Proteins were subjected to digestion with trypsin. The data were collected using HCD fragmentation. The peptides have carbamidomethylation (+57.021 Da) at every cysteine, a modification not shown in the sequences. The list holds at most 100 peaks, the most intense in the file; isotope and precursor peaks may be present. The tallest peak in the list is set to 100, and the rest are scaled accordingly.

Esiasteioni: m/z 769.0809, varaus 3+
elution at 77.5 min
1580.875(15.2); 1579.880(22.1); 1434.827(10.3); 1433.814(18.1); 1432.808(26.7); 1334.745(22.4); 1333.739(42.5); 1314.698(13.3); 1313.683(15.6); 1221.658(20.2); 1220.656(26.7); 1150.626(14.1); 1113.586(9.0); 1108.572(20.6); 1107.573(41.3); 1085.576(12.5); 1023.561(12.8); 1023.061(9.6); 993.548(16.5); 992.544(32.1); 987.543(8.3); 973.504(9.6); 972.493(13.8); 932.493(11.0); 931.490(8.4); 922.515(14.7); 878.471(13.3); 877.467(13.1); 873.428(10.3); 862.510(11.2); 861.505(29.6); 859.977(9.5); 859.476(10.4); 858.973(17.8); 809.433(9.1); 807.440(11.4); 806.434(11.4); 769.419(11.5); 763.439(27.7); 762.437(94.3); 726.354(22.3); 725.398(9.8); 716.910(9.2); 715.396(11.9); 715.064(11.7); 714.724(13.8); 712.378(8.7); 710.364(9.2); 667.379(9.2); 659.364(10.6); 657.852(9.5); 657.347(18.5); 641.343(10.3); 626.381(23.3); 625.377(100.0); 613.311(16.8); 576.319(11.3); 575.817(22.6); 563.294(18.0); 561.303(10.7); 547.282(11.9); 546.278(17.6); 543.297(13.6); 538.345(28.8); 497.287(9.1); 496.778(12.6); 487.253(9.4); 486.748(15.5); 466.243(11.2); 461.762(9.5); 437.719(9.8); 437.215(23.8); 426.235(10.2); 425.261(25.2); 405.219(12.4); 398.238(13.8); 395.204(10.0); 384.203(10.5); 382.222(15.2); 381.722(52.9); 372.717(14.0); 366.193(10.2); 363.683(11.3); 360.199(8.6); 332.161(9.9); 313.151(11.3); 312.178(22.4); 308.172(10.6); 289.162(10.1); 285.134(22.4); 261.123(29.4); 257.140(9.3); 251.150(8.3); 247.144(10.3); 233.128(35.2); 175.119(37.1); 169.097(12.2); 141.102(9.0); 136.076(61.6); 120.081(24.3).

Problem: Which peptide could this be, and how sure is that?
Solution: YPASGIHFVLLDMVHSLLHR
Probability: 95%

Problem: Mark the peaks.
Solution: 175.119: y1, 312.178: y2, 425.261: y3, 538.345: y4, 625.377: y5, 762.437: y6, 381.722: y6++, 861.505: y7, 992.544: y8, 496.778: y8++, 1107.573: y9, 1220.656: y10, 1333.739: y11, 667.379: y11++, 1432.808: y12, 716.910: y12++, 1579.880: y13, 858.973: y14++, 987.543: y17++, 1023.061: y18++, 714.724: y19+++, 261.123: b2, 332.161: b3, 726.354: b7, 363.683: b7++, 873.428: b8, 437.215: b8++, 972.493: b9, 486.748: b9++, 1085.576: b10, 543.297: b10++, 1313.683: b12, 657.347: b12++, 372.717: y6-H2O++, 233.128: a2, 141.102: int(PA-CO), 169.097: int(PA), 247.144: int(FV), 251.150: int(IH), 257.140: int(HF-CO), 285.134: int(HF), 308.172: int(GIH), 313.151: int(PASG), 384.203: int(HFV), 395.204: int(SGIH), 426.235: int(PASGI), 497.287: int(IHFV), 563.294: int(PASGIH), 120.081: Imm-F, 136.076: Imm-Y, 382.222: y6++ M+1, 437.719: b8++ M+1, 487.253: b9++ M+1, 626.381: y5 M+1, 657.852: b12++ M+1, 715.064: y19+++ M+1, 715.396: y19+++ M+2, 763.439: y6 M+1, 859.476: y14++ M+1, 859.977: y14++ M+2, 862.510: y7 M+1, 973.504: b9 M+1, 993.548: y8 M+1, 1023.561: y18++ M+1, 1108.572: y9 M+1, 1221.658: y10 M+1, 1314.698: b12 M+1, 1334.745: y11 M+1, 1433.814: y12 M+1, 1434.827: y12 M+2, 1580.875: y13 M+1